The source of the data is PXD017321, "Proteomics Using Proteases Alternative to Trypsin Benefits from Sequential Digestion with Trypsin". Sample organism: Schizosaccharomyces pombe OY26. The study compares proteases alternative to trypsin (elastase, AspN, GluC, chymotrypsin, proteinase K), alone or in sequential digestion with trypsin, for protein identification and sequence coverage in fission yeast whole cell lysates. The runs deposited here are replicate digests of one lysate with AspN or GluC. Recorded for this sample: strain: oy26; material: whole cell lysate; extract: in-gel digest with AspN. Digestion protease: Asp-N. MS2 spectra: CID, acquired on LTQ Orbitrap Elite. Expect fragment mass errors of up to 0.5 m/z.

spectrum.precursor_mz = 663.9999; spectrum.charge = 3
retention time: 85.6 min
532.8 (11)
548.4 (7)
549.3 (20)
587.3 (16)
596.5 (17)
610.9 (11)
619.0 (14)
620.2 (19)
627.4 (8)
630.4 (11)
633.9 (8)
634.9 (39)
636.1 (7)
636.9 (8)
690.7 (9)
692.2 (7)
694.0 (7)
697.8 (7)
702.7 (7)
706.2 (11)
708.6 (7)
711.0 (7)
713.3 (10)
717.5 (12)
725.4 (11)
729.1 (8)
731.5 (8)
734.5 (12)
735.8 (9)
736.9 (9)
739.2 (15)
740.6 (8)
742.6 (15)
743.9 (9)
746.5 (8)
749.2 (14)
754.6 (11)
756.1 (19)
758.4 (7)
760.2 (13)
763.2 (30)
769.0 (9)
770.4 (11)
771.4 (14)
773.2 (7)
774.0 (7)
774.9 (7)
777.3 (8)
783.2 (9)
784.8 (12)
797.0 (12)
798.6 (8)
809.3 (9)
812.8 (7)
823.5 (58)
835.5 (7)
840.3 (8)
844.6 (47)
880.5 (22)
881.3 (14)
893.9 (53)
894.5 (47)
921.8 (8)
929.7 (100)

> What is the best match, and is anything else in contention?
DLHQKPAALVFGSC(+57.02)YVAN
Certainty: high, 99%

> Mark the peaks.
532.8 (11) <?>
548.4 (7) <?>
549.3 (20) <?>
587.3 (16) <?>
596.5 (17) <?>
610.9 (11) <b(11)(2+)>
619.0 (14) <?>
620.2 (19) <?>
627.4 (8) <?>
630.4 (11) <?>
633.9 (8) <?>
634.9 (39) <?>
636.1 (7) <?>
636.9 (8) <?>
690.7 (9) <?>
692.2 (7) <?>
694.0 (7) <?>
697.8 (7) <?>
702.7 (7) <?>
706.2 (11) <?>
708.6 (7) <?>
711.0 (7) <?>
713.3 (10) <y(6)>
717.5 (12) <?>
725.4 (11) <?>
729.1 (8) <?>
731.5 (8) <?>
734.5 (12) <?>
735.8 (9) <?>
736.9 (9) <?>
739.2 (15) <?>
740.6 (8) <?>
742.6 (15) <?>
743.9 (9) <?>
746.5 (8) <?>
749.2 (14) <y(14)(2+)>
754.6 (11) <?>
756.1 (19) <?>
758.4 (7) <?>
760.2 (13) <?>
763.2 (30) <b(14)(2+)>
769.0 (9) <?>
770.4 (11) <y(7)>
771.4 (14) <?>
773.2 (7) <?>
774.0 (7) <?>
774.9 (7) <?>
777.3 (8) <?>
783.2 (9) <?>
784.8 (12) <?>
797.0 (12) <?>
798.6 (8) <?>
809.3 (9) <?>
812.8 (7) <?>
823.5 (58) <?>
835.5 (7) <?>
840.3 (8) <?>
844.6 (47) <b(15)(2+)>
880.5 (22) <?>
881.3 (14) <?>
893.9 (53) <b(16)(2+)>
894.5 (47) <?>
921.8 (8) <?>
929.7 (100) <b(17)(2+)>